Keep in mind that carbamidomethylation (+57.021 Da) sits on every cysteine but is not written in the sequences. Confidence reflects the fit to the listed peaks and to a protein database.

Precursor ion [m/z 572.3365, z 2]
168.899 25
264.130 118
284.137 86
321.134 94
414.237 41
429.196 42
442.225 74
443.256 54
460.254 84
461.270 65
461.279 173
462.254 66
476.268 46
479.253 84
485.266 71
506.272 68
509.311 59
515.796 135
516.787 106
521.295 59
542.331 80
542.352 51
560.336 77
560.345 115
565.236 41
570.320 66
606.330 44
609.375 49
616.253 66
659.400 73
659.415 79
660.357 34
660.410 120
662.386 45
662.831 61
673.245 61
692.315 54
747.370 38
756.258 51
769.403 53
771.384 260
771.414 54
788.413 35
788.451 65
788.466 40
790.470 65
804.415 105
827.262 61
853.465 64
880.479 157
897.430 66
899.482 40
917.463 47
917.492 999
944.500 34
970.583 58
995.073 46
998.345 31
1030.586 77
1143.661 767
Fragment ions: 461.27 [y(4)], 560.34 [y(5) +V], 659.42 [y(6) +V], 788.45 [y(7) +E], 917.49 [y(8) +E], 1030.59 [y(9) +I], 515.80 [y(9)++], 485.27 [b(4)], 443.26 [y(4)-H2O], 542.33 [y(5)-H2O], 771.41 [y(7)-NH3], 899.48 [y(8)-H2O], 1143.66 [precursor], 414.24 [VKGE internal]
Matches:
- IIEEVVKGEK	0.99
Chemical formula: C51H90N12O17
Share of listed intensity explained: 44%
Bonds covered: 6 of 9

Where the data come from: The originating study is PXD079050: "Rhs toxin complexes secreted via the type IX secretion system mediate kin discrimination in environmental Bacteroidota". Sample source (organism): Chryseobacterium nematophagum. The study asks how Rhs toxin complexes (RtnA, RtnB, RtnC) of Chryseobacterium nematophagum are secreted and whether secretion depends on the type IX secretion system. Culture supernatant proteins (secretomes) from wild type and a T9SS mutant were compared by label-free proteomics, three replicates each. Overnight culture supernatants were filtered and proteins precipitated with TCA, then digested with trypsin by FASP. Peptides were run by nanoLC on a C18 Aurora column coupled to a timsTOF HT in DDA-PASEF mode. enzyme=trypsin. The peptides were measured on timsTOF HT.